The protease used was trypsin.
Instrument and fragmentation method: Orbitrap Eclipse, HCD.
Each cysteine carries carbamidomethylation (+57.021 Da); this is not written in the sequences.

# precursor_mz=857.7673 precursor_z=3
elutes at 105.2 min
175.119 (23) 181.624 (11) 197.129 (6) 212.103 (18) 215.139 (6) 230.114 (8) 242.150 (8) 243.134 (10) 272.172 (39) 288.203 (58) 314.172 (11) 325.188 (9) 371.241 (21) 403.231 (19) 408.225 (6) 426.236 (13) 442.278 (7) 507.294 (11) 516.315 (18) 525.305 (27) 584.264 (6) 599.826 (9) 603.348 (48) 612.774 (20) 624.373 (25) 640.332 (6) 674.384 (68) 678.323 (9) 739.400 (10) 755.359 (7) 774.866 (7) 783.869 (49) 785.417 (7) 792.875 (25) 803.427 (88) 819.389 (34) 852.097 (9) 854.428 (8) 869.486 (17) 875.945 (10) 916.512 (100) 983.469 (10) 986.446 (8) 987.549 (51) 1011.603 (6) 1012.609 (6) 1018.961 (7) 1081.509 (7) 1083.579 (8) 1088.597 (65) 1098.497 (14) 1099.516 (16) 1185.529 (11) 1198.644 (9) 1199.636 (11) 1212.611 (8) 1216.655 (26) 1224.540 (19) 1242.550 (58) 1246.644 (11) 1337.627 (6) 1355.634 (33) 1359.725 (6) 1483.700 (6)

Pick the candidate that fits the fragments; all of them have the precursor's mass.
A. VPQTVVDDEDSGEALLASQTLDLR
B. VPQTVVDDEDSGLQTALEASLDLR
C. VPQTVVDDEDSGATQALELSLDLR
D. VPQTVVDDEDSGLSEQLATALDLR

VPQTVVDDEDSGLQTALEASLDLR, labeled B. Series b and y, matched ions: 15 for A, 24 for B, 16 for C and 17 for D.

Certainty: 0.95
Peak annotations:
916.51,y8
803.43,y7
674.38,y6
1088.60,y10
288.20,y2
1242.55,b12
987.55,y9
603.35,y5
1355.63,b13
525.31,b5
1216.66,y11
624.37,b6
175.12,y1
1224.54,b12-H2O
403.23,y3
212.10,int. QT-H2O
516.32,y4
1098.50,b10
426.24,b4
1185.53,b11
507.29,b5-H2O
314.17,int. VVD
1199.64,y11-NH3
983.47,b9
243.13,int. LE
739.40,b7
1198.64,y11-H2O
599.83,y11-H2O^2
852.10,precursor-NH3^3
325.19,b3
854.43,b8
242.15,int. LQ
230.11,int. QT
785.42,y7-H2O
640.33,int. PQTVVD
1337.63,b13-H2O
215.14,int. LE-CO
1483.70,b14
408.23,b4-H2O
197.13,b2